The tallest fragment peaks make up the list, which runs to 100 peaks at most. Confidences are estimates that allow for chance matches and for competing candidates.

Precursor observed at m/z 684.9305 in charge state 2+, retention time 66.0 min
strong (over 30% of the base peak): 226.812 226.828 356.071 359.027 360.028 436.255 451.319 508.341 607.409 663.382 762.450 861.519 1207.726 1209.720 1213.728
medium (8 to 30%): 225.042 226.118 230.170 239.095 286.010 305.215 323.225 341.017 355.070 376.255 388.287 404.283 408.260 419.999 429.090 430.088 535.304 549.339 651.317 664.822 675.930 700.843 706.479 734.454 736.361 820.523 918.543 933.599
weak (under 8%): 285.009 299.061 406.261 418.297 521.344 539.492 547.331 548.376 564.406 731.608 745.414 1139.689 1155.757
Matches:
- [+304.2071]-MINVVGK[+304.2071], probability 99%
Elemental formula: C49[13C]14H111N11[15N]4O15S | Monoisotopic mass: 1367.8456 Da | Explained intensity: 42% | Protein's organism: Bdellovibrio bacteriovorus | Observed mass: 1367.846 Da | Residues the ladder does not order: none
Identified fragments:
  305.22 cleaved tag
  408.26 a1
  436.26 b1
  451.32 y1
  508.34 y2
  521.34 a2
  549.34 b2
  607.41 y3
  663.38 b3
  675.93 prec-H2O 2+
  706.48 y4
  734.45 a4
  762.45 b4
  820.52 y5
  861.52 b5
  918.54 b6
  933.60 y6

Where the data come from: The sample was taken from Bdellovibrio bacteriovorus HD100. Experimental condition: strain: HD100 and K-12 MG1655; material: cell pellet; genotype: wild type; medium: Ca/HEPES buffer. The protease here was trypsin. Tandem mass spectra were obtained on Orbitrap Fusion Lumos.